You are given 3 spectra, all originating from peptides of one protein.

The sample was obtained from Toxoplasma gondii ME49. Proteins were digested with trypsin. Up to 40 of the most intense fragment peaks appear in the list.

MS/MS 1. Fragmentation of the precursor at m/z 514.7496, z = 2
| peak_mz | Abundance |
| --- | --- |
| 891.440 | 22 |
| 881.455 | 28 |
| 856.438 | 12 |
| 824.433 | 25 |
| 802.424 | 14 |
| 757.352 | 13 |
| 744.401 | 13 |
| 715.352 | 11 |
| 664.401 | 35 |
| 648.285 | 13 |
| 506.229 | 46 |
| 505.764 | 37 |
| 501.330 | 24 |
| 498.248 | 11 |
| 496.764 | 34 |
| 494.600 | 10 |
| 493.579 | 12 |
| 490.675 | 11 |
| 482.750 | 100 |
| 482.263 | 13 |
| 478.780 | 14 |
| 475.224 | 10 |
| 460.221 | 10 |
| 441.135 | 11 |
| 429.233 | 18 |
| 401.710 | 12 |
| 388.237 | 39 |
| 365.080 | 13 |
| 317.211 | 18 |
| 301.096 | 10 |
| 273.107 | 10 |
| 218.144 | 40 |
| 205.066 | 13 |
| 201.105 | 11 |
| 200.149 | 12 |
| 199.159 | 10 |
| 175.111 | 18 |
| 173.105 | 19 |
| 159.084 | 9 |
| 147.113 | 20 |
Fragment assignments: 147.113 -> y1; 205.066 -> b2; 301.096 -> b3-CH4SO; 482.750 -> parent-CH4SO^2; 506.229 -> parent-NH3^2; 648.285 -> b6-CH4SO; 664.401 -> y6; 824.433 -> y7; 881.455 -> y8
Possible sequences: {"M[Oxidation]GC[Carbamidomethyl]YLAVAK": "99%"}

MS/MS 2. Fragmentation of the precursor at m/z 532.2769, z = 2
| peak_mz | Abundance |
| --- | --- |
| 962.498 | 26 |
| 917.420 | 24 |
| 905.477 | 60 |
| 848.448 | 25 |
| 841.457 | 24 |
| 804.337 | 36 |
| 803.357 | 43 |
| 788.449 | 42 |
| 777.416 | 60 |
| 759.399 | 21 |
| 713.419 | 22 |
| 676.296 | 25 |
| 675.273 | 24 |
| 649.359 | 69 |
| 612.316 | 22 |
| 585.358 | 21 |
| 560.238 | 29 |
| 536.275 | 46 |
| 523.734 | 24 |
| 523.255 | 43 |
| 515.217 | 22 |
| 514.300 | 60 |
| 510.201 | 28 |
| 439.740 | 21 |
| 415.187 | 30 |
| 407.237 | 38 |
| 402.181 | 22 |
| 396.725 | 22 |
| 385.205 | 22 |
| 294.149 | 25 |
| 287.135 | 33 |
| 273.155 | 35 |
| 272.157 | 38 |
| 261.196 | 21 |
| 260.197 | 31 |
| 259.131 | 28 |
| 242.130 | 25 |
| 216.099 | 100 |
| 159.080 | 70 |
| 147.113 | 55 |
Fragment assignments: 147.113 -> y1; 159.080 -> b2; 216.099 -> b3; 287.135 -> b4; 294.149 -> y2; 407.237 -> y3; 415.187 -> b5; 536.275 -> y4; 585.358 -> y5-CH4SO; 649.359 -> y5; 713.419 -> y6-CH4SO; 759.399 -> y6-H2O; 777.416 -> y6; 848.448 -> y7; 905.477 -> y8; 962.498 -> y9
Possible sequences: {"TGGAQIELM[Oxidation]K": "99%"}

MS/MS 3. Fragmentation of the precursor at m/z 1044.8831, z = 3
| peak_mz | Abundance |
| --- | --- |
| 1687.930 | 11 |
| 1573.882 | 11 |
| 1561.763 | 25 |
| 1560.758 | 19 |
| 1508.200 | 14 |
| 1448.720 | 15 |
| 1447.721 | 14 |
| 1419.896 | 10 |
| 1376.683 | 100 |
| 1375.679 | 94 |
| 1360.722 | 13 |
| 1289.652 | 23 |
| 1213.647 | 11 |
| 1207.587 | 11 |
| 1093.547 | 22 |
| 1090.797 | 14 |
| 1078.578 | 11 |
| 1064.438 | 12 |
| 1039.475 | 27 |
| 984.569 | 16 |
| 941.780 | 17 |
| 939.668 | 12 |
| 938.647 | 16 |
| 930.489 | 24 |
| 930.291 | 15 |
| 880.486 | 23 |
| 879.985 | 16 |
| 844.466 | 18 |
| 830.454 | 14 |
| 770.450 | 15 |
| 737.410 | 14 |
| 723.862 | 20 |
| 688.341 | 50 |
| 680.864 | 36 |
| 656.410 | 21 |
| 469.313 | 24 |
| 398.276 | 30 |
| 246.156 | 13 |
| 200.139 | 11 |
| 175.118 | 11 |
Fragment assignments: 175.118 -> y1; 200.139 -> b2; 246.156 -> y2; 398.276 -> b4; 469.313 -> b5; 656.410 -> y6; 680.864 -> b13^2; 688.341 -> y12^2; 723.862 -> y13^2; 737.410 -> b14^2; 770.450 -> y7; 930.489 -> y8; 1093.547 -> y9; 1207.587 -> y10; 1360.722 -> b13; 1375.679 -> y12; 1376.683 -> y12 13C; 1560.758 -> y14; 1561.763 -> y14 13C
Possible sequences: {"AKVVAPGVYFAQELVNAPANYC[Carbamidomethyl]NPVTLAR": "99%"}

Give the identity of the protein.
Leucyl aminopeptidase LAP (LAP, S8GHV2).

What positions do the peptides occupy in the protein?
AKVVAPGVYFAQELVNAPANYCNPVTLAR (456-484), MGCYLAVAK (510-518), TGGAQIELMK (558-567).

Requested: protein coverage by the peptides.
Covered: 48 of 781 residues = 6%.